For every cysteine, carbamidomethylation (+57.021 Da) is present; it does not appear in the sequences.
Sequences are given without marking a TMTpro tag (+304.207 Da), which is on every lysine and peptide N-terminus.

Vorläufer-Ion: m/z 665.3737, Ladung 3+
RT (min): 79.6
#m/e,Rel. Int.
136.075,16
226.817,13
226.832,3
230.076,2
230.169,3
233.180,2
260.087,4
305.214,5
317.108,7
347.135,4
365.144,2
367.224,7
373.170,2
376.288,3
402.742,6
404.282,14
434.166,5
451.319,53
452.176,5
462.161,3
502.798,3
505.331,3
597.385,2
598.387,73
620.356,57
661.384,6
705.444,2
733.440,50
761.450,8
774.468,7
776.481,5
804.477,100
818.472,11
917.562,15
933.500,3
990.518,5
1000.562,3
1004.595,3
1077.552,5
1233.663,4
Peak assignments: imm. Y 136.075, int(GDG) 230.076, int(SGD) 260.087, tag ion 305.214, int(SGDG) 317.108, int(ISGD) 373.170, a1 376.288, b1 404.282, y1 451.319, b2 505.331, y2 598.387, b3 620.356, a4 705.444, b4 733.440, y3 761.450, a5 776.481, b5 804.477, y4 818.472, b6 917.562, y5 933.500, y6 990.518, b7 1004.595, y7 1077.552, b10 1233.663
Putative peptide: VTDLAISGDGYFK (prob. 0.99)
Mods: only the fixed ones | Calculated mass: 1993.1017 Da | Intensity explained: 86% | Precursor neutral mass: 1993.099 Da | Stretches of unproven order: none

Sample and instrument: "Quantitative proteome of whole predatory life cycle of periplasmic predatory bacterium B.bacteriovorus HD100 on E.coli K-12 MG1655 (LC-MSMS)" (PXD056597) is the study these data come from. Species sampled: Bdellovibrio bacteriovorus HD100. The sample: strain: HD100 and K-12 MG1655; material: cell pellet; genotype: wild type; medium: Ca/HEPES buffer. The peptides result from digestion with trypsin. The experiment used Orbitrap Fusion Lumos as its mass spectrometer.